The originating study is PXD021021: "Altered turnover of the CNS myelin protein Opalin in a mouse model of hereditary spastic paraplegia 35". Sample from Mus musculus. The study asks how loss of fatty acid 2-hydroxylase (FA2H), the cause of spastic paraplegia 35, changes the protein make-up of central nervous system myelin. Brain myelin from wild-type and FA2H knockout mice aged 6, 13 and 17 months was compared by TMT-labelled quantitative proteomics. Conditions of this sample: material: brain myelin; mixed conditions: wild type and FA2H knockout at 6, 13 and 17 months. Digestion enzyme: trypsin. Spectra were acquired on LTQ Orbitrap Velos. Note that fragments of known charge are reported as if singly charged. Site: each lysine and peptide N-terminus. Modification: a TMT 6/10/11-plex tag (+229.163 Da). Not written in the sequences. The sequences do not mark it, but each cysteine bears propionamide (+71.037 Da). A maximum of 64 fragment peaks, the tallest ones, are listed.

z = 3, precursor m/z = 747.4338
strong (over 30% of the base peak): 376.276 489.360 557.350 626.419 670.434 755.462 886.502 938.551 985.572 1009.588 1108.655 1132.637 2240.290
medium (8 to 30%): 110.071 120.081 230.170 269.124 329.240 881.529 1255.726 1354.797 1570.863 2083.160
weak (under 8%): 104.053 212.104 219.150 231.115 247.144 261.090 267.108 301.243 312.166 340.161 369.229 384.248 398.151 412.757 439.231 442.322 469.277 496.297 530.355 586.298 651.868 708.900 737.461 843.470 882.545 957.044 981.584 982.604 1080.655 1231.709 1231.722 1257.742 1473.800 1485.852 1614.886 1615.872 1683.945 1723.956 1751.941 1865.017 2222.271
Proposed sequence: VIDLPGGGAVFVMEHLK
Probability: 0.99
Modifications: only the fixed ones
Elemental formula: C98[13C]8H172N22[15N]2O26S
Theoretical neutral mass: 2239.2804 Da
Error: -0.4 ppm
Matched intensity: 94%
Cleavages seen: 16 of 16
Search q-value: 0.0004
Protein: Fructosamine-3-kinase (Fn3k, Q9ER35)
Protein positions: 76-92
Organism: Mus musculus
Fragment matches: 1009.588 -> b9, 2240.290 -> precursor, 886.502 -> y5, 626.419 -> y3, 1108.655 -> b10, 670.434 -> b4, 938.551 -> b8, 489.360 -> y2, 1132.637 -> y7, 376.276 -> y1, 755.462 -> y4, 985.572 -> y6, 557.350 -> b3, 120.081 -> imm(F), 1255.726 -> b11, 1570.863 -> y13, 110.071 -> imm(H), 329.240 -> b1, 881.529 -> b7, 1354.797 -> b12, 230.170 -> tag ion, 269.124 -> int(PGGG), 340.161 -> int(PGGGA), 247.144 -> int(VF), 1751.941 -> b15, 219.150 -> int(VF-CO), 442.322 -> b2, 1683.945 -> y14, 1614.886 -> b14, 301.243 -> a1, 1231.709 -> y8, 439.231 -> int(PGGGAV), 369.229 -> y4-H2O++, 212.104 -> int(PGG), 398.151 -> int(MEH), 1865.017 -> b16, 261.090 -> int(ME), 231.115 -> int(VM), 1080.655 -> a10, 1473.800 -> y12, 267.108 -> int(EH), 104.053 -> imm(M), 708.900 -> y11++